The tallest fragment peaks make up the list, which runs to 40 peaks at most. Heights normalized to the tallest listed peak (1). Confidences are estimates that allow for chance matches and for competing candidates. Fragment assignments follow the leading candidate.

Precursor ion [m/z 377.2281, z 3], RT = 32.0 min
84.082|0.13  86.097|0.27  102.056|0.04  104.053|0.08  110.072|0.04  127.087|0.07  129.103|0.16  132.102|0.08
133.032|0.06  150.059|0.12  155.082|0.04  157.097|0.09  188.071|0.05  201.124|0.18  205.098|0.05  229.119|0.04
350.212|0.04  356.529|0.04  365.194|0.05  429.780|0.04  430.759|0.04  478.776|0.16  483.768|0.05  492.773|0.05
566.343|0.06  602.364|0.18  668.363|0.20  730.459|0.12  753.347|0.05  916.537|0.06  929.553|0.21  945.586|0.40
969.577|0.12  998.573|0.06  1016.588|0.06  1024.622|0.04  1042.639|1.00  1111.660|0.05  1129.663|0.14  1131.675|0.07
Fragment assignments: 132.102 is y1 +L; 602.364 is y5; 730.459 is y6 +K; 429.780 is y7 2+ +K; 945.586 is y8 +S; 1042.639 is y9 +P; 998.573 is b9; 201.124 is y2-H2O; 1024.622 is y9-H2O; 157.097 is a2; 84.082 is imm(K-NH3); 86.097 is imm(L/I)
Likeliest peptide: SPSKKNRLSL
Est. probability: 99%
Calculated monoisotopic mass: 1128.6615 Da; Precursor mass error: +0.9 ppm; Share of listed intensity explained: 54%; Cleavages seen: 6 of 9; Protein's organism: Homo sapiens; Neutral mass: 1128.662 Da

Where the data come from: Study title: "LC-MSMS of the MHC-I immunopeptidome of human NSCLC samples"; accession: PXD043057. The sample comes from Homo sapiens. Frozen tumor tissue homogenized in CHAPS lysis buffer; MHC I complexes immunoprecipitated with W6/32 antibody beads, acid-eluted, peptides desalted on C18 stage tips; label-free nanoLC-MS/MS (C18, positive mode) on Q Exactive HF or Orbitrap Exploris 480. Sample conditions: material: lung tumor tissue; clinical group: non-small cell lung carcinoma; extract: MHC class I immunoprecipitation (W6/32), eluted peptides. The experiment did not involve protease digestion of the sample.